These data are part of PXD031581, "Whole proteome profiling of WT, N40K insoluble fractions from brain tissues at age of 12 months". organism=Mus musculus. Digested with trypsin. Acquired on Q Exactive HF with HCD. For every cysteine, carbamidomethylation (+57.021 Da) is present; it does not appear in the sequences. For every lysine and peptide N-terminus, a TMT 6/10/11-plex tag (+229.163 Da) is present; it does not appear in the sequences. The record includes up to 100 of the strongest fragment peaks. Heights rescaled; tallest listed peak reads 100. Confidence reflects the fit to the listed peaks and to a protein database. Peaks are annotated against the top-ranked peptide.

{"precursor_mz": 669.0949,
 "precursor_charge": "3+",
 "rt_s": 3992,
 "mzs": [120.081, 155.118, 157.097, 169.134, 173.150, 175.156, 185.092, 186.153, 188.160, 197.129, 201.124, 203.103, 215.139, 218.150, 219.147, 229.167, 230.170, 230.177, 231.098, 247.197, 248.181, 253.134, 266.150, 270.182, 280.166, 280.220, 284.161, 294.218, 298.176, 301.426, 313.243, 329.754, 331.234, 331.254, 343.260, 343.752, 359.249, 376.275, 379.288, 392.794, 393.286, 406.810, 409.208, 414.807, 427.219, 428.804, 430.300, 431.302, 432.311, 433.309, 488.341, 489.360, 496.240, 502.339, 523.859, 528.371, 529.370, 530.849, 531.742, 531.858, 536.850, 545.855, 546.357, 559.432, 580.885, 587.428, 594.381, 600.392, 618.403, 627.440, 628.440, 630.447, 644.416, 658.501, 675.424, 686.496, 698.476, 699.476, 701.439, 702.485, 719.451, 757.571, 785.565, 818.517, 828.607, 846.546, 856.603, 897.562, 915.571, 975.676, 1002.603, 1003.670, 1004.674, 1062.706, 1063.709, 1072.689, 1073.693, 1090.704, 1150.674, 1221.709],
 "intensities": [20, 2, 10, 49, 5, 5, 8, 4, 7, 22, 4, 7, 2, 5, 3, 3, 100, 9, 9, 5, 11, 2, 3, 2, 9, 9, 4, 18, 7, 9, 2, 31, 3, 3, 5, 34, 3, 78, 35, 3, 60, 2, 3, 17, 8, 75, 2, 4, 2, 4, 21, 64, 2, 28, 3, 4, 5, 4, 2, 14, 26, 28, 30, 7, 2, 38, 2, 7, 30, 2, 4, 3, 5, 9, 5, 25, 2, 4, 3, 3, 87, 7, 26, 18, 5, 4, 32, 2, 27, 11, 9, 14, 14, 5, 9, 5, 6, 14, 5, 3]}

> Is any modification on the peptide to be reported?
No reportable modification.

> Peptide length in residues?
It contains 12 residues.

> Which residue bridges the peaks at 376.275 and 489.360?
Observed difference: 113.085. Matching residue: leucine or isoleucine (L/I). Residue mass: 113.084.

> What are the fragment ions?
m/z 120.081: Imm-F
m/z 157.097: SP-CO internal
m/z 169.134: PV-CO internal
m/z 185.092: SP internal
m/z 197.129: PV internal
m/z 201.124: VT internal
m/z 203.103: TE-CO internal
m/z 230.170: whole tag
m/z 231.098: TE internal
m/z 266.150: SPV-H2O internal
m/z 270.182: VVA internal
m/z 280.166: PVT-H2O internal
m/z 284.161: SPV internal
m/z 294.218: b1^2
m/z 298.176: PVT internal
m/z 343.752: b2^2
m/z 359.249: y1-NH3
m/z 376.275: y1
m/z 393.286: b3^2
m/z 427.219: PVTE internal
m/z 428.804: b4^2
m/z 489.360: y2
m/z 502.339: b5^2
m/z 536.850: b6-H2O^2
m/z 545.855: b6^2
m/z 546.357: b6^2 M+1
m/z 559.432: a1
m/z 587.428: b1
m/z 594.381: b7^2
m/z 600.392: y3-H2O
m/z 618.403: y3
m/z 658.501: a2
m/z 686.496: b2
m/z 701.439: y4-H2O
m/z 719.451: y4
m/z 757.571: a3
m/z 785.565: b3
m/z 818.517: y5
m/z 828.607: a4
m/z 856.603: b4
m/z 897.562: y6-H2O
m/z 915.571: y6
m/z 975.676: a5
m/z 1002.603: y7
m/z 1003.670: b5
m/z 1004.674: b5 M+1
m/z 1062.706: a6
m/z 1072.689: b6-H2O
m/z 1073.693: b6-H2O M+1
m/z 1090.704: b6

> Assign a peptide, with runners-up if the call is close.
KVVAFSPVTELK, 0.99

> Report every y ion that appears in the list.
y1, y2, y3, y4, y5, y6 and y7.

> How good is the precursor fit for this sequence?
The error is +1.8 ppm, given a calculated m/z of 669.0937.

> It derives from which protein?
ATP-dependent 6-phosphofructokinase, liver type (Pfkl, P12382), residues 715 to 726.